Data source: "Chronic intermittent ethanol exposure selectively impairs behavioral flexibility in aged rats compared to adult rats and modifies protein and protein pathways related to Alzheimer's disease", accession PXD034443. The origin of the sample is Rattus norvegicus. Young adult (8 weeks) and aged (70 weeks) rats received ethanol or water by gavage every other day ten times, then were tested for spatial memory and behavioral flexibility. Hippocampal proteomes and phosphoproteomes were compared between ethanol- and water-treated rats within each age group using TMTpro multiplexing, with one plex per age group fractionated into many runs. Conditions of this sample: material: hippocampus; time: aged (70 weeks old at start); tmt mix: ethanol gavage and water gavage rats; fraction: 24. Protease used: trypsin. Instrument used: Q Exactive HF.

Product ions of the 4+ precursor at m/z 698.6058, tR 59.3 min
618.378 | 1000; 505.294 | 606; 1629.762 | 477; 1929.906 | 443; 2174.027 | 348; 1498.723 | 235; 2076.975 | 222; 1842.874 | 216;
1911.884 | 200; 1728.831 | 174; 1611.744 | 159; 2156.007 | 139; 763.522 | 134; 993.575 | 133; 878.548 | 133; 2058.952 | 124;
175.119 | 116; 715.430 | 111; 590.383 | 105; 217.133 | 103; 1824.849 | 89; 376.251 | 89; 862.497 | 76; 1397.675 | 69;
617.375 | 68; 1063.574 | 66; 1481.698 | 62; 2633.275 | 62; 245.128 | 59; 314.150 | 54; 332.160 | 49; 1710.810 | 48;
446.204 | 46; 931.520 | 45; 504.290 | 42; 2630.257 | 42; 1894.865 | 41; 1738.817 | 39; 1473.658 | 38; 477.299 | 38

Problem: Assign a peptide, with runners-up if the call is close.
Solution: [+304.2071]-AEIPFSNVMTC[+57.0215]EDDDK[+304.2071]RR
Reliability: confident, 99%

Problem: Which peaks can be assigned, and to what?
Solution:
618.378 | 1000 b3; 505.294 | 606 b2; 1629.762 | 477 y10; 1929.906 | 443 y13; 2174.027 | 348 y15; 1498.723 | 235 y9; 2076.975 | 222 y14; 1842.874 | 216 y12;
1911.884 | 200 y13-H2O; 1728.831 | 174 y11; 1611.744 | 159 y10-H2O; 2156.007 | 139 y15-H2O; 763.522 | 134 y3; 993.575 | 133 y5; 878.548 | 133 y4; 2058.952 | 124 y14-H2O;
175.119 | 116 y1; 715.430 | 111 b4; 590.383 | 105 a3; 217.133 | 103 int. PF-CO; 1824.849 | 89 y12-H2O; 376.251 | 89 b1; 862.497 | 76 b5; 1397.675 | 69 y8;
617.375 | 68 ?; 1063.574 | 66 b7; 1481.698 | 62 y9-NH3; 2633.275 | 62 ?; 245.128 | 59 int. PF; 314.150 | 54 int. PFS-H2O; 332.160 | 49 int. PFS; 1710.810 | 48 y11-H2O;
446.204 | 46 int. PFSN; 931.520 | 45 b6-H2O; 504.290 | 42 ?; 2630.257 | 42 ?; 1894.865 | 41 ?; 1738.817 | 39 ?; 1473.658 | 38 ?; 477.299 | 38 a2

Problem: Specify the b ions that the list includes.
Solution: b1, b2, b3, b4, b5 and b7.

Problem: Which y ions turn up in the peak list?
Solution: y1, y3, y4, y5, y8, y9, y10, y11, y12, y13, y14 and y15.

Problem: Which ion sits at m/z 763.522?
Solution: The ion observed at m/z 763.522 is y3. It represents the last 3 residues (KRR), charge 1+.

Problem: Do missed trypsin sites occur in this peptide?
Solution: Missed cleavage count: 2; located after K16 and R17.